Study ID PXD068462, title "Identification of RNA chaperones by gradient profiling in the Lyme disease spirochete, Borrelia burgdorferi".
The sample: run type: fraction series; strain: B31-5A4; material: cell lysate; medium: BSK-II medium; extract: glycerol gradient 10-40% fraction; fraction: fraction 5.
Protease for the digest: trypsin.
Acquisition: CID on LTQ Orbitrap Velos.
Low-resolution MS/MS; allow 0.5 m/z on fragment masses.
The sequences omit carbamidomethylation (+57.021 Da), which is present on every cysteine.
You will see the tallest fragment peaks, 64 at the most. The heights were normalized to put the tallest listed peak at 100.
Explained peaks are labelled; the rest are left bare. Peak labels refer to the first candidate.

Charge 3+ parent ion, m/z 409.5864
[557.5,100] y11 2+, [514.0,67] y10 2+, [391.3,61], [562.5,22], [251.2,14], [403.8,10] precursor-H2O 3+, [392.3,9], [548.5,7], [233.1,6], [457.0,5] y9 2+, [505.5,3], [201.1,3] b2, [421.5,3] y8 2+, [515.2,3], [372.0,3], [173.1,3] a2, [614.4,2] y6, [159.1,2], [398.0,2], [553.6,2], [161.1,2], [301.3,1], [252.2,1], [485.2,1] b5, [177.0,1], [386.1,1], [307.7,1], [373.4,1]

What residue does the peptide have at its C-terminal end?
K, that is, lysine.

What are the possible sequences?
LSNAVKVTLGPK
Posterior probability: 99%
Competing matches: none found

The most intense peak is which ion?
Identity of m/z 557.5: y11 2+ - the last 11 residues (SNAVKVTLGPK), charge 2+.

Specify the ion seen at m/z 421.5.
m/z 421.5 is y8 2+: the last 8 residues (VKVTLGPK), charge 2+.

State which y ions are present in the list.
y6, y8, y9, y10 and y11.

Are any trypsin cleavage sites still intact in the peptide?
1, namely after K6.